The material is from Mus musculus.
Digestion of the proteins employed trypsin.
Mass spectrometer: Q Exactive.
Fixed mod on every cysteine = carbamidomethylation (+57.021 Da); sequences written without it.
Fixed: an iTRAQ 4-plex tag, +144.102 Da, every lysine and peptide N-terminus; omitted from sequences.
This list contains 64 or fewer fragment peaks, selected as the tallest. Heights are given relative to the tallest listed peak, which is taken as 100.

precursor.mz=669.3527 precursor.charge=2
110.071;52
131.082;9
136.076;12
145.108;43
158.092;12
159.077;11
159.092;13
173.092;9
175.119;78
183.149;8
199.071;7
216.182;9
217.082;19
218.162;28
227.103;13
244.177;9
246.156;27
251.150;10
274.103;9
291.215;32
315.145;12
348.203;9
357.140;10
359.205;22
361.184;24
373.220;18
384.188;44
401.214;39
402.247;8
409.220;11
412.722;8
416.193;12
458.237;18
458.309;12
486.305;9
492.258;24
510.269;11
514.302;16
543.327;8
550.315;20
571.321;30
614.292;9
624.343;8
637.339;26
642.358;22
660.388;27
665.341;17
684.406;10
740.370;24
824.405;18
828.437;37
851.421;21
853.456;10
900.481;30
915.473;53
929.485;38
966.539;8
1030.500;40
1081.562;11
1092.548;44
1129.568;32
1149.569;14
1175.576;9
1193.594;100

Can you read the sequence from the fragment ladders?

With a charge of 2+, the precursor at m/z 669.3527 amounts to 1336.691 Da as a neutral molecule.

Reading from the C-terminal end, the y series starts at water plus a proton (19.018):
y1 175.119: +156.101 = R
y3 401.214: +226.095 = a gap that could be E + P
y4 514.302: +113.088 = L/I
y5 642.358: +128.056 = Q
y6 828.437: +186.079 = W
y7 929.485: +101.048 = T
y8 1092.548: +163.063 = Y
Mass difference, last y ion to MH+: 245.15 = T with the terminal +144.10

b-ion ladder, read starting at the N-terminus, from a single proton (1.007):
b1 246.156: +245.149 = T with the terminal +144.10
b2 409.220: +163.064 = Y
b3 510.269: +101.049 = T
b5 824.405: +314.136 = a gap that could be Q + W

So far the sequence reads TYTWQL[226.095 Da]R, with masses in place of the unread parts. Any L could be I.

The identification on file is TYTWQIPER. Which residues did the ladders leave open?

226.095 Da is PE, whose residues add up to 226.095.
Whole peptide: calculated 1336.690 Da, measured 1336.691.

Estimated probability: 0.99
Interpreted peaks:
* 136.076 = imm Y
* 145.108 = intact tag
* 158.092 = y1-NH3+
* 159.092 = imm W
* 175.119 = y1+
* 218.162 = a1+
* 246.156 = b1+
* 384.188 = y3-NH3+
* 401.214 = y3+
* 409.220 = b2+
* 416.193 = TWQ internal
* 492.258 = b3-H2O+
* 510.269 = b3+
* 514.302 = y4+
* 624.343 = y5-H2O+
* 642.358 = y5+
* 824.405 = b5+
* 828.437 = y6+
* 929.485 = y7+
* 1092.548 = y8+